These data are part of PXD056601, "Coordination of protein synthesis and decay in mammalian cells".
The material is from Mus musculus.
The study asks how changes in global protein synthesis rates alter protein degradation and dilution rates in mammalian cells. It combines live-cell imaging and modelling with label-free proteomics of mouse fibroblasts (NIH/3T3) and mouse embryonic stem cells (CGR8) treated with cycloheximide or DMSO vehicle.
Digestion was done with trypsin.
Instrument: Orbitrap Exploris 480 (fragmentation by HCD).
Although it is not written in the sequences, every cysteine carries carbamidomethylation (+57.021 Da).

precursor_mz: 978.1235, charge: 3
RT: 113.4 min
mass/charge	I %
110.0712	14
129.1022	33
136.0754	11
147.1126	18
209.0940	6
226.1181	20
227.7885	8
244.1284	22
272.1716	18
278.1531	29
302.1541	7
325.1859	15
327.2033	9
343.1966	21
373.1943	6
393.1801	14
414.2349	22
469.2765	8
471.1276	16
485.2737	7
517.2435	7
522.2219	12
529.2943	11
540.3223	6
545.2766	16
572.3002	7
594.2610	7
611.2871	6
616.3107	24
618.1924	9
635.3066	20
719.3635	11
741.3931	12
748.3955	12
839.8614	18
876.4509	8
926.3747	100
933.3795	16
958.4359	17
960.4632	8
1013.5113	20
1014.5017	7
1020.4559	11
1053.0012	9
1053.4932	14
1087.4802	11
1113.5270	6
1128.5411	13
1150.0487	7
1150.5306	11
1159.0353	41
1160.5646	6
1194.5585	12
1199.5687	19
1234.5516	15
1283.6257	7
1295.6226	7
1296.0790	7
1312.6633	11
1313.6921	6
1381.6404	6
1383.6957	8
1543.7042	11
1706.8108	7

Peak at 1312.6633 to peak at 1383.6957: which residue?
The gap amounts to 71.0324; the matching residue is alanine (A) at residue mass 71.0371.

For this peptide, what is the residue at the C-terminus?
It is lysine (K).

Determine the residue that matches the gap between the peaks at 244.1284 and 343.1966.
The two peaks differ by 99.0682; this matches valine (V), residue mass 99.0684.

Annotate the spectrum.
147.1126 = y1, 278.1531 = y2, 393.1801 = y3, 522.2219 = y4, 635.3066 = y5, 748.3955 = y6, 876.4509 = y7, 1013.5113 = y8, 1128.5411 = y9, 1199.5687 = y10, 1312.6633 = y11, 1383.6957 = y12, 1543.7042 = y13, 1706.8108 = y14, 1053.0012 = y19++, 1159.0353 = y21++, 1194.5585 = y22++, 244.1284 = b2, 343.1966 = b3, 414.2349 = b4, 545.2766 = b5, 616.3107 = b6, 129.1022 = y1-H2O, 1295.6226 = y11-NH3, 1150.0487 = y21-H2O++, 1150.5306 = y21-NH3++, 226.1181 = b2-H2O, 325.1859 = b3-H2O, 1020.4559 = b20-NH3++, 302.1541 = int. VAM, 110.0712 = H immonium, 136.0754 = Y immonium

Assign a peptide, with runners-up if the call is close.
{"DKVAMAPDGNGGLYCALADHQILEDMK": 0.99}

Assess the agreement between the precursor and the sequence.
The error is -2.7 ppm relative to the theoretical m/z of 978.1261.